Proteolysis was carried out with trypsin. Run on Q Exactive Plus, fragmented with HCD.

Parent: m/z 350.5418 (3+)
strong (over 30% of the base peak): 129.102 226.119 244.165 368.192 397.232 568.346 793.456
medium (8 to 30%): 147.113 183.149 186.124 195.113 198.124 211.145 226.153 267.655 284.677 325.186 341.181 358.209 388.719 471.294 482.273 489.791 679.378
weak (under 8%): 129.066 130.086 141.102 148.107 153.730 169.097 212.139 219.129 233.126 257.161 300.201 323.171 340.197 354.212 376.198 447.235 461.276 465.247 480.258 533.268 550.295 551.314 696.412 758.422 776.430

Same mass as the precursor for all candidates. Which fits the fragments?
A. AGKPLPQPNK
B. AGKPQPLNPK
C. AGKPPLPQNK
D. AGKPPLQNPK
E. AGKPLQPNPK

B.

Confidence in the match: 99%
Peak assignments: b2 (129.07), y1-H2O (129.10), y1-NH3 (130.09), y1 (147.11), b4-NH3++ (169.10), internal-PL-CO (183.15), internal-GK (186.12), internal-PQ-CO (198.12), internal-PL (211.15), internal-PQ (226.12), y2-H2O (226.15), b5-NH3++ (233.13), y2 (244.17), b3 (257.16), y5++ (284.68), internal-PQP (323.17), internal-PLN (325.19), y3-H2O (340.20), y3-NH3 (341.18), b4 (354.21), y3 (358.21), y7-NH3++ (388.72), y7++ (397.23), y8++ (461.28), b5-NH3 (465.25), y4 (471.29), b5 (482.27), y9++ (489.79), internal-PQPLN (550.30), y5-NH3 (551.31), y5 (568.35), y6-NH3 (679.38), y7-NH3 (776.43), y7 (793.46)